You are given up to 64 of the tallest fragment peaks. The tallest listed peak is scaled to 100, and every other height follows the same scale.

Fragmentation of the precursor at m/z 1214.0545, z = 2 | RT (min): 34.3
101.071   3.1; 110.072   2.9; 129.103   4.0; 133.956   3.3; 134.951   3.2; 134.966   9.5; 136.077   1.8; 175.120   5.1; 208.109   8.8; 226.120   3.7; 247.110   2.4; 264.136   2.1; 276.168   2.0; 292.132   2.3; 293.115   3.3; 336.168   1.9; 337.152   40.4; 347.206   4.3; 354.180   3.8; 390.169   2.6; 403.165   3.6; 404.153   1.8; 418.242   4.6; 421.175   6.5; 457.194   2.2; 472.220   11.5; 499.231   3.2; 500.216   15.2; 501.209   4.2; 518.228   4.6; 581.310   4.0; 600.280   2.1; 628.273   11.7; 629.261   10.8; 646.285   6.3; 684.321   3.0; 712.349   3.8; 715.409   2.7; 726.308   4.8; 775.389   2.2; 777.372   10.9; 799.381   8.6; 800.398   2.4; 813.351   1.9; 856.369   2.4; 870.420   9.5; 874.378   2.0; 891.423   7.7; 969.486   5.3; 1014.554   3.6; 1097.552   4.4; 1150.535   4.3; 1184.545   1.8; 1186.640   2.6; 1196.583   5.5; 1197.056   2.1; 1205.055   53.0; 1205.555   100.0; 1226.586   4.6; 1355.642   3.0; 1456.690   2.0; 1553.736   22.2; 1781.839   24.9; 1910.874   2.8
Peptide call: QPQYEPMPTEEQVASMYAATR - 99%
PTMs: none; Chemical formula: C104H159N27O36S2; Precursor error: +2.6 ppm; Matched intensity: 85%; Cleavages seen: 18 of 20; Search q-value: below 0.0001; Taxon: Nitratidesulfovibrio vulgaris; Precursor neutral mass: 2426.094 Da
Annotated peaks: a1 (101.07) | Imm-Y (136.08) | y1 (175.12) | b2-H2O (208.11) | b2 (226.12) | internal-QY-CO (264.14) | y2 (276.17) | internal-QY (292.13) | internal-YE (293.12) | b3-H2O (336.17) | b3-NH3 (337.15) | y3 (347.21) | b3 (354.18) | internal-YEP (390.17) | internal-QYE-H2O (403.17) | y4 (418.24) | internal-QYE (421.18) | internal-PTEE (457.19) | b4-H2O (499.23) | b4-NH3 (500.22) | internal-PQYE (518.23) | y5 (581.31) | b5-H2O (628.27) | b5-NH3 (629.26) | b5 (646.29) | internal-PTEEQV (684.32) | y6 (712.35) | b6-NH3 (726.31) | y14++ (777.37) | y7 (799.38) | b7-H2O (856.37) | y8 (870.42) | b7 (874.38) | y16++ (891.42) | y9 (969.49) | y10 (1097.55) | precursor-H2O++ (1205.06) | precursor-NH3++ (1205.56) | y11 (1226.59) | y12 (1355.64) | y13 (1456.69) | y14 (1553.74) | y16 (1781.84) | y17 (1910.87)

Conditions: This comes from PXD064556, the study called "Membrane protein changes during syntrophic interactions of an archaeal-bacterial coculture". The study's record names Nitratidesulfovibrio vulgaris str. Hildenborough and Methanococcus maripaludis S2. The sample: material: whole cells; medium: CCMA medium, anaerobic, 37 °C; time: stationary phase. Digestion protease: trypsin. These are HCD spectra acquired on Orbitrap Exploris 480.